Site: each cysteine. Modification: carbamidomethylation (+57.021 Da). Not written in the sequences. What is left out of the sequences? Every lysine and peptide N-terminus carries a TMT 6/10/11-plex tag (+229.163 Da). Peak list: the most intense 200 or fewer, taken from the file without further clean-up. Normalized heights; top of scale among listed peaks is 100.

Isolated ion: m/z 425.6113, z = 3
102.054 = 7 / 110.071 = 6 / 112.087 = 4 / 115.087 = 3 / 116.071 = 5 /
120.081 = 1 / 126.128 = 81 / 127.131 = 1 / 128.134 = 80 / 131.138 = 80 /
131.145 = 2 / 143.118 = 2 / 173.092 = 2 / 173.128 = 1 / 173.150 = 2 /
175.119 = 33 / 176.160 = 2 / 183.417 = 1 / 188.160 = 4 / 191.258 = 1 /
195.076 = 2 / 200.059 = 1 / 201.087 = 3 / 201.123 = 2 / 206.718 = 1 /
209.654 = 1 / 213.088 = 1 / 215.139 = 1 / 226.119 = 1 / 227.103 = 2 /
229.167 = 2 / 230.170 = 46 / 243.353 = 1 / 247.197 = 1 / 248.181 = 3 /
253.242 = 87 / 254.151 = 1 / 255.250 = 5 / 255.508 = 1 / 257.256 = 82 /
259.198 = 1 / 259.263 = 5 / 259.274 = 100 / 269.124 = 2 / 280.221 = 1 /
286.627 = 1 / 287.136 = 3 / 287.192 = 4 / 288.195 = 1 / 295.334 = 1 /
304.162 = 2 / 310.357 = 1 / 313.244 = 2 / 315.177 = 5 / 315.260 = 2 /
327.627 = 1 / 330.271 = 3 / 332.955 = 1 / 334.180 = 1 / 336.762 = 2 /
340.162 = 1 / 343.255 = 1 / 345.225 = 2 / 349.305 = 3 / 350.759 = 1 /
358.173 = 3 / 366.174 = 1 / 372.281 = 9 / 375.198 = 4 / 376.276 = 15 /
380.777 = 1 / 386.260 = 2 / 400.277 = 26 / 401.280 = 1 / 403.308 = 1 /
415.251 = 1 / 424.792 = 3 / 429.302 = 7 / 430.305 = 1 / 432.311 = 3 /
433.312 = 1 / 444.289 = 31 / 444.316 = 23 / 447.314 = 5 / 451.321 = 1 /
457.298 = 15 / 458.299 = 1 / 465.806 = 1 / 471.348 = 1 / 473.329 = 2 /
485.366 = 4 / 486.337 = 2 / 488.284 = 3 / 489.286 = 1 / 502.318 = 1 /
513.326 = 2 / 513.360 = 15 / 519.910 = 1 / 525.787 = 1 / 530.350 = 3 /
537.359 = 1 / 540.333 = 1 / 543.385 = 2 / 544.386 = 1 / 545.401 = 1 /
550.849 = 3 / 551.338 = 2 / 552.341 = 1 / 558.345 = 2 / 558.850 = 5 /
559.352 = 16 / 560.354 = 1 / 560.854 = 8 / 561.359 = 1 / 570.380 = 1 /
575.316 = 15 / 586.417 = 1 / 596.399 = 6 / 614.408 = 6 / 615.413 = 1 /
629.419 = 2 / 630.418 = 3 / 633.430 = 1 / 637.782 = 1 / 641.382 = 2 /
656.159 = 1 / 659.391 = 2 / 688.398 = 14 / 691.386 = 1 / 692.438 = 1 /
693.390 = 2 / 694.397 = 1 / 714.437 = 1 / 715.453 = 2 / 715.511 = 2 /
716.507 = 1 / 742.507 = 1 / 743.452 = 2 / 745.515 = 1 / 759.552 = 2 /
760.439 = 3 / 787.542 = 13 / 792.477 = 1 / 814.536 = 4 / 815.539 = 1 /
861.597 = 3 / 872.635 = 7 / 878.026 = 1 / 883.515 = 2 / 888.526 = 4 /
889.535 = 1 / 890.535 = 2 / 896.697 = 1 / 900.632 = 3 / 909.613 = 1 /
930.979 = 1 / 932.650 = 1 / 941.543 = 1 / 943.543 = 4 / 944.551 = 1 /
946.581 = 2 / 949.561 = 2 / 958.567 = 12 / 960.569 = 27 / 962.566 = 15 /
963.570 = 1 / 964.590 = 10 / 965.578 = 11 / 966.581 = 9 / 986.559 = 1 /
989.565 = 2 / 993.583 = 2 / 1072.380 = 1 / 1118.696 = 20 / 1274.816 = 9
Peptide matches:
#1 KISIAER (confidence 0.90)
Modified residues: only the fixed ones
Calculated monoisotopic mass: 1273.8124 Da
Mass error: -0.2 ppm
Order not fixed by the main ion series: none
Ions assigned:
mz,ion
175.119,y1 +R
304.162,y2 +E
375.198,y3 +A
488.284,y4 +I
575.316,y5 +S
688.398,y6 +I
350.759,b2^2+ +KI
787.542,b3 +S
900.632,b4 +I
486.337,b5^2+ +A
287.136,y2-17
358.173,y3-17
759.552,a3
872.635,a4
1274.816,parent
102.054,Imm-E
112.087,Imm-R-17
230.170,tag ion
126.128,reporter ion
127.131,reporter ion
128.134,reporter ion
131.138,reporter ion
131.145,reporter ion
489.286,y4 isotope

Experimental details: Species sampled: Mytilus galloprovincialis. Sample conditions: run type: fraction series; material: gills; mixed conditions: control, solvent control (acetone) and TDCPP 10 µg/L at 7 and 28 days; extract: high pH reversed-phase peptide fraction; fraction: fraction 6. Proteins were digested with trypsin. Note that the instrument was LTQ Orbitrap Elite.